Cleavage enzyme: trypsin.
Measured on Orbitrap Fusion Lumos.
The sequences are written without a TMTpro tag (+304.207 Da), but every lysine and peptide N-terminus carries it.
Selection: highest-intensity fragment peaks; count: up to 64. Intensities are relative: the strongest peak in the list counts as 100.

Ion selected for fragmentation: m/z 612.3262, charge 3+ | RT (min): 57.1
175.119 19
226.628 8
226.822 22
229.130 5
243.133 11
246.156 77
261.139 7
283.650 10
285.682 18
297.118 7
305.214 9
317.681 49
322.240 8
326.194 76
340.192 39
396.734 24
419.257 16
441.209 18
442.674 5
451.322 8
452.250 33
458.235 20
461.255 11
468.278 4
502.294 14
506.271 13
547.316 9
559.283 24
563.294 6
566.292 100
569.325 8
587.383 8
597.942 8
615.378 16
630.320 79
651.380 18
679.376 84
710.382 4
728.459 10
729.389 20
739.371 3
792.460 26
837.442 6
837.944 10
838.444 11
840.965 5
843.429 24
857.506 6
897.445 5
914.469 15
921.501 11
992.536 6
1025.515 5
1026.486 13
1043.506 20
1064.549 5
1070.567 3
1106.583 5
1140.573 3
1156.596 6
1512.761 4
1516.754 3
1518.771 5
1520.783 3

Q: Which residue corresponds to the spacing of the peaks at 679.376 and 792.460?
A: The interval measures 113.084 and matches leucine or isoleucine (L/I), residue mass 113.084.

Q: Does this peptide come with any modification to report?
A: Modified: yes (oxidation on M1).

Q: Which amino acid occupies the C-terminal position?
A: Arginine, i.e. R.

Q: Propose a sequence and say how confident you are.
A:
  M(+15.99)NIIEANVATPDAR - near certain

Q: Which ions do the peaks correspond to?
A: 566.292 is b2 | 679.376 is b3 | 630.320 is y6 | 246.156 is y2 | 452.250 is b1 | 792.460 is b4 | 559.283 is y5 | 843.429 is y8 | 1043.506 is y10 | 729.389 is y7 | 458.235 is y4 | 175.119 is y1 | 651.380 is a3 | 441.209 is y4-NH3 | 615.378 is b3-CH4SO | 914.469 is y9 | 502.294 is b2-CH4SO | 1026.486 is y10-NH3 | 921.501 is b5 | 243.133 is int IE | 728.459 is b4-CH4SO | 305.214 is whole tag | 992.536 is b6 | 1156.596 is y11 | 857.506 is b5-CH4SO | 897.445 is y9-NH3 | 229.130 is y2-NH3 | 1106.583 is b7

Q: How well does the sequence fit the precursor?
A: Error in ppm: -0.6 (calculated m/z 612.3266).

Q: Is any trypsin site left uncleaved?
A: The peptide contains none.